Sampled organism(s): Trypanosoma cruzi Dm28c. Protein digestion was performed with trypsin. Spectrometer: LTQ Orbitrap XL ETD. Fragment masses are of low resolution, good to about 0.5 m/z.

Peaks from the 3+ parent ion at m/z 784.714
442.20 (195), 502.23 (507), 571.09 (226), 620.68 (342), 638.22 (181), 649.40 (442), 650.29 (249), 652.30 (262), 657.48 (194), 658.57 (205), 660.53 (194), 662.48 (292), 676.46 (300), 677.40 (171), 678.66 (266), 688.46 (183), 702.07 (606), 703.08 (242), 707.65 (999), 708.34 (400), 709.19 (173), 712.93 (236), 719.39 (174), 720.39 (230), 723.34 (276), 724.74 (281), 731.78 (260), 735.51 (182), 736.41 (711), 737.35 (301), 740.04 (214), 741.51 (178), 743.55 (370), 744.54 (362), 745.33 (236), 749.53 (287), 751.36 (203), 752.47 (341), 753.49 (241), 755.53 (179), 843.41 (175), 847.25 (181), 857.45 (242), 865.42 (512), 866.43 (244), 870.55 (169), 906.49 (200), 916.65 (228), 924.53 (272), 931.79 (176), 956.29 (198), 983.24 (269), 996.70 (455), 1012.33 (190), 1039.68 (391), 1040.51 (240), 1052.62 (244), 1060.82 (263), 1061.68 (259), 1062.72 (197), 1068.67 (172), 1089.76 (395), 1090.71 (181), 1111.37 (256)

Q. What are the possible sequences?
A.
1) GAHGIIIVYDTTDMESFNNVR, probability 99%

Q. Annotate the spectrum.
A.
502.23 y4
571.09 b11^2+
649.40 y5
650.29 y5 isotope
657.48 y11^2+
662.48 b7
719.39 y6-NH3
735.51 b14-H2O^2+
736.41 y6
737.35 y6 isotope
865.42 y7
866.43 y7 isotope
924.53 b9
983.24 b18^2+
996.70 y8
1039.68 b10
1040.51 b10 isotope
1089.76 b20^2+